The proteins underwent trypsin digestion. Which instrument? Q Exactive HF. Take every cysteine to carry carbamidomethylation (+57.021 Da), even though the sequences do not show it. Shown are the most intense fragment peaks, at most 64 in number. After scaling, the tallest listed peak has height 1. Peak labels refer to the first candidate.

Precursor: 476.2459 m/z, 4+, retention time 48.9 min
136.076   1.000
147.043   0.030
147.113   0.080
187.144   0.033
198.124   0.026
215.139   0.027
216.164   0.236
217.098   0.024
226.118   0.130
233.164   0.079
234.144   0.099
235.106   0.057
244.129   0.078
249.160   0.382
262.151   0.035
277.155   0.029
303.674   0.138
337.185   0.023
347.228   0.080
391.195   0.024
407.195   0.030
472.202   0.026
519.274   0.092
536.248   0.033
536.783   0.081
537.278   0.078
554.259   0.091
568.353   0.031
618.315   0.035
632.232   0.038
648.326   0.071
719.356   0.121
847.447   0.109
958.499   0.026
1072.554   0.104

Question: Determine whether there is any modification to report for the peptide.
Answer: No.

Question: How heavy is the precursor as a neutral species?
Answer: A neutral mass of 1900.954 Da follows from (m/z − 1.00728) × 4.

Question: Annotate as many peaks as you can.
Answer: imm Y at 136.08, y1 at 147.11, internal PQ-CO at 198.12, internal PQ at 226.12, y2 at 234.14, internal DK at 244.13, a2 at 249.16, b2 at 277.16, y3 at 347.23, internal FDK at 391.20, b6-NH3^2 at 407.20, y5 at 519.27, y10^2 at 536.78, internal FDKY at 554.26, y11^2 at 618.32, y6 at 648.33, y7 at 719.36, y8 at 847.45, y10 at 1072.55

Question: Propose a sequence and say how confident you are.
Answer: YLFDKYPQKAEGDLSK - 0.99